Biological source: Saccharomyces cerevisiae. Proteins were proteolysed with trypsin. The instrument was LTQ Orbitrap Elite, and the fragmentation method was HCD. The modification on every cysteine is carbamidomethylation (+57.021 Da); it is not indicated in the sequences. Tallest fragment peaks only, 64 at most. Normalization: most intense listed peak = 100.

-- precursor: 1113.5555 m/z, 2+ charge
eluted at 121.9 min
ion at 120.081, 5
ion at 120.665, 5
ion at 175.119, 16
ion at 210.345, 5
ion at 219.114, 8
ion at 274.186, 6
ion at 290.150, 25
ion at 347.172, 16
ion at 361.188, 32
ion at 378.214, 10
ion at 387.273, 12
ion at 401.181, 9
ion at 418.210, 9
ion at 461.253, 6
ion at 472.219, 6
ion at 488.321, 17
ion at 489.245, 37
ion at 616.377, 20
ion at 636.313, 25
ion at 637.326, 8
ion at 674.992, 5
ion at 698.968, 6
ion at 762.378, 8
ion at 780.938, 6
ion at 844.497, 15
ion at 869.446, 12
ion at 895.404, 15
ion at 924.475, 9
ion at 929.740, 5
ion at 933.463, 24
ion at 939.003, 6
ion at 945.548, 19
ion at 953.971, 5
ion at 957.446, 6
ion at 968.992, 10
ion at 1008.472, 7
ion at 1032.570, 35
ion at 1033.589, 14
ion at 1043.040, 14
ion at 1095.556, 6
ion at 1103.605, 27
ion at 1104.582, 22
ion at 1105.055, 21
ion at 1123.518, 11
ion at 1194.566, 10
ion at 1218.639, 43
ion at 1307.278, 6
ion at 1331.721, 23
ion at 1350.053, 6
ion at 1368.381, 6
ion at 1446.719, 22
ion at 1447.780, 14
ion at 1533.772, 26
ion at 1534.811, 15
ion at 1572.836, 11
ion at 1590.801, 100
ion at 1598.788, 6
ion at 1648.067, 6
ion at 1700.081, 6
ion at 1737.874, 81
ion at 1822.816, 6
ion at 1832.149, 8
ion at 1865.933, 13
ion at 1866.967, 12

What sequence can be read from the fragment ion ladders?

From precursor m/z 1113.5555 and charge 2+, the neutral mass comes to 2225.096 Da.

Stepping through the y ions from the C-terminus, beginning from water plus a proton (19.018):
y1 175.119: +156.101 = R
y2 274.186: +99.067 = V
y3 387.273: +113.087 = L/I
y4 488.321: +101.048 = T
y5 616.377: +128.056 = Q
y 844.497: +228.120 = possibly D + L/I, or E + V (order not shown)
y 945.548: +101.051 = T
y 1032.570: +87.022 = S
y 1103.605: +71.035 = A
y 1218.639: +115.034 = D
y 1331.721: +113.082 = L/I
y 1533.772: +202.051 = possibly D + S (order not shown)
y 1590.801: +57.029 = G
y 1737.874: +147.073 = F
y 1865.933: +128.059 = Q
From the end of the y ladder to the whole peptide (MH+): 360.17 = a gap of unknown composition

We read the b series from the N-terminus, starting from a proton (1.007):
b 290.150: +289.143 = a gap of unknown composition
b 361.188: +71.038 = A
b 489.245: +128.057 = Q
b 636.313: +147.068 = F
b 895.404: +259.091 = possibly C(+57.02) + V, or M + Q (order not shown)
b 1008.472: +113.068 = L/I
b 1123.518: +115.046 = D
b 1194.566: +71.048 = A

These singly charged ions give only part of the sequence: [289.143 Da]AQFG[202.051 Da]LDAST[228.120 Da]QTLVR. Read L as L or I.

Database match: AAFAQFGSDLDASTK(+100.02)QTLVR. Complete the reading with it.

AAF weighs 289.143, for the gap of 289.143.
SD weighs 202.059, for the gap of 202.051.
K(+100.02) weighs 228.111, for the gap of 228.120.
Whole peptide: calculated 2225.096 Da, measured 2225.096.

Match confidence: 90%
Fragment assignments:
m/z 1590.801: y14
m/z 1737.874: y15
m/z 1218.639: y10
m/z 489.245: b5
m/z 1032.570: y8
m/z 361.188: b4
m/z 1103.605: y9
m/z 1533.772: y13
m/z 290.150: b3
m/z 636.313: b6
m/z 933.463: y16++
m/z 1331.721: y11
m/z 1446.719: y12
m/z 1105.055: p-NH3++
m/z 616.377: y5
m/z 945.548: y7
m/z 488.321: y4
m/z 347.172: int(FAQ)
m/z 175.119: y1
m/z 844.497: y6
m/z 895.404: b9
m/z 1865.933: y16
m/z 869.446: y15++
m/z 387.273: y3
m/z 1123.518: b11
m/z 1194.566: b12
m/z 968.992: y17++
m/z 924.475: y16-H2O++
m/z 418.210: int(AFAQ)
m/z 219.114: int(AF)
m/z 1008.472: b10
m/z 461.253: a5
m/z 1822.816: b17-NH3
m/z 274.186: y2
m/z 472.219: b5-NH3
m/z 120.081: F immonium